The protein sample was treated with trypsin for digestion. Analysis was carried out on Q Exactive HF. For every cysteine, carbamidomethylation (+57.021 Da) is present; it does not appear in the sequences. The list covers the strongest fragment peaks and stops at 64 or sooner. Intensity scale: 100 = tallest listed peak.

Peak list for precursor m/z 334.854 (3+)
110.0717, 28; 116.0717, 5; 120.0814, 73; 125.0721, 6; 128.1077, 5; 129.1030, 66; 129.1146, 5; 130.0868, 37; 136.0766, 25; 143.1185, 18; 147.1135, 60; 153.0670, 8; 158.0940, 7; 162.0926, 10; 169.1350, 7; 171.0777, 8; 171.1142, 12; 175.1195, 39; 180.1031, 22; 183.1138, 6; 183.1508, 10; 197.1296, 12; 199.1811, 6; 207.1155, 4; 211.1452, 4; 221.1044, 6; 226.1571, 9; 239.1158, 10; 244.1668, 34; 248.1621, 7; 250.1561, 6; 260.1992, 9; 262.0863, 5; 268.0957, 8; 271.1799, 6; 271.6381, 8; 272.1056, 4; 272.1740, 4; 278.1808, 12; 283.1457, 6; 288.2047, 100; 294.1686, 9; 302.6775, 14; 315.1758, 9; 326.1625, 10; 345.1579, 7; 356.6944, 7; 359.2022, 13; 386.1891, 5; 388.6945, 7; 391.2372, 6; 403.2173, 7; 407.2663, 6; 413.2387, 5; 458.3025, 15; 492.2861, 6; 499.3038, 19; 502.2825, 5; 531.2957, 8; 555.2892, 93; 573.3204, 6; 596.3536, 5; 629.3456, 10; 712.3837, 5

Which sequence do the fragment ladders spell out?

The precursor has m/z 334.854 and charge 3+, which gives a neutral mass of 1001.540 Da.

y series, reading in from the C-terminus, initial value water plus a proton (19.018):
y1 147.1135: +128.0957 = K
y2 244.1668: +97.0533 = P
y3 391.2372: +147.0704 = F
y4 492.2861: +101.0489 = T
y5 629.3456: +137.0595 = H
Final y -> MH+: 373.20 = unidentified residues

Sequence with mass gaps: [373.20 Da]HTFPK.

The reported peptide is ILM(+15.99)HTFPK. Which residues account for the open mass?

- ILM(+15.99): calculated 373.204, observed 373.20
Its calculated mass is 1001.537 Da, and the precursor gives 1001.540.

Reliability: 0.99
What each peak is: 110.0717 (H immonium), 120.0814 (F immonium), 129.1030 (y1-H2O), 130.0868 (y1-NH3), 147.1135 (y1), 199.1811 (a2), 226.1571 (y2-H2O), 244.1668 (y2), 315.1758 (y5^2+), 356.6944 (y6-CH4SO^2+), 388.6945 (y6^2+), 391.2372 (y3), 492.2861 (y4), 629.3456 (y5), 712.3837 (y6-CH4SO)